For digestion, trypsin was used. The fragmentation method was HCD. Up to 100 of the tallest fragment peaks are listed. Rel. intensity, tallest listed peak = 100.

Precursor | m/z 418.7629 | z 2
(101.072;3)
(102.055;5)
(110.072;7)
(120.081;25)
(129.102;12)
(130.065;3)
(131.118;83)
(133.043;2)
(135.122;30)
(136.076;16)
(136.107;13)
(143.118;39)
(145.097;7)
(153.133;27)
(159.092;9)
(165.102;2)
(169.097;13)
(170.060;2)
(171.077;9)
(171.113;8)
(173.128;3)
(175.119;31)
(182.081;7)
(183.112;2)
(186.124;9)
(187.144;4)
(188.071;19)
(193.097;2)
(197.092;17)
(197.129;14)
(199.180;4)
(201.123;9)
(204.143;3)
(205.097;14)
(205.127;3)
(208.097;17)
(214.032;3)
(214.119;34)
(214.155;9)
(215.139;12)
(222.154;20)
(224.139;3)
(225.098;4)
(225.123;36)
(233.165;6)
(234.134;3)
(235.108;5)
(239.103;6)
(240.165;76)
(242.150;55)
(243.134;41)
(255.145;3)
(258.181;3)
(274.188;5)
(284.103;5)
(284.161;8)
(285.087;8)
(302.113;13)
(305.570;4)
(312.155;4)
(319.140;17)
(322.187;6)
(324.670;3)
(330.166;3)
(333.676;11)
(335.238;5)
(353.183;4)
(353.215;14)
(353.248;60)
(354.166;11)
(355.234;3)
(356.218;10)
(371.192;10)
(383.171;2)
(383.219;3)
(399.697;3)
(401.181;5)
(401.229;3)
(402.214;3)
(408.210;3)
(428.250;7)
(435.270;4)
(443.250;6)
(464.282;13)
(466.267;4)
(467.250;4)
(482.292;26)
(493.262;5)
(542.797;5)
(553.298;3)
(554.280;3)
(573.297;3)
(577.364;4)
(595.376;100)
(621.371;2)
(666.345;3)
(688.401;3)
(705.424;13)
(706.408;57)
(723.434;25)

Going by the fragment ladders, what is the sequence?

Given a precursor m/z of 418.7629 and a charge of 2+, the neutral mass equals 835.511 Da.

y ladder from the C-terminus, baseline water + proton = 19.018:
y1 153.133: +134.115 = K(+6.02)
y2 240.165: +87.032 = S
y3 353.248: +113.083 = L/I
y4 482.292: +129.044 = E
y5 595.376: +113.084 = L/I
y6 723.434: +128.058 = Q
From the final y ion to the whole peptide (MH+): 113.08 = L/I

Starting from a proton (1.007), the b series reads from the N-terminus:
b2 242.150: +241.143 = a mass that would fit L/I + Q
b3 355.234: +113.084 = L/I

The peptide that matches is LQLELSK[Label:13C(6)], with a calculated mass of 835.511 Da. Telling L from I takes more than these masses.

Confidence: almost certain, 99%
Peak assignments: 101.072 is imm Q; 102.055 is imm E; 135.122 is y1-H2O; 136.107 is y1-NH3; 153.133 is y1; 173.128 is LS-CO internal; 183.112 is LS-H2O internal; 201.123 is LS internal; 214.155 is a2; 215.139 is LE-CO internal; 222.154 is y2-H2O; 224.139 is b2-H2O; 225.123 is b2-NH3; 240.165 is y2; 242.150 is b2; 243.134 is LE internal; 312.155 is ELS-H2O internal; 330.166 is ELS internal; 335.238 is y3-H2O; 353.183 is QLE-H2O internal; 353.215 is y6-H2O++; 353.248 is y3; 355.234 is b3; 356.218 is LEL internal; 371.192 is QLE internal; 443.250 is LELS internal; 464.282 is y4-H2O; 466.267 is b4-H2O; 467.250 is b4-NH3; 482.292 is y4; 577.364 is y5-H2O; 595.376 is y5; 705.424 is y6-H2O; 706.408 is y6-NH3; 723.434 is y6